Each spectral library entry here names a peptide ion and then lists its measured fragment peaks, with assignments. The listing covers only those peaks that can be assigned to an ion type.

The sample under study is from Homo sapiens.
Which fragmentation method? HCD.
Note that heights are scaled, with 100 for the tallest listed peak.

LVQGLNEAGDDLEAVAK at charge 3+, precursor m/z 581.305
> 129.103,46 [y1-H2O]
> 130.087,28 [y1-NH3]
> 147.113,37 [y1]
> 185.166,100 [a2]
> 201.124,32 [y2-NH3]
> 213.161,42 [b2]
> 218.151,66 [y2]
> 226.083,40 [int NE-H2O]
> 228.135,27 [int VQ]
> 244.094,50 [int NE]
> 288.084,20 [int GDD]
> 299.171,25 [int QGL]
> 317.220,30 [y3]
> 341.220,22 [b3]
> 388.257,66 [y4]
> 398.241,24 [b4]
> 429.201,21 [int DLEA]
> 511.327,19 [b5]
> 517.300,83 [y5]
> 625.375,18 [b6]
> 630.384,53 [y6]
> 745.413,49 [y7]
> 754.414,49 [b7]
> 917.460,89 [y9]
> 988.502,19 [y10]
Certainty: 99%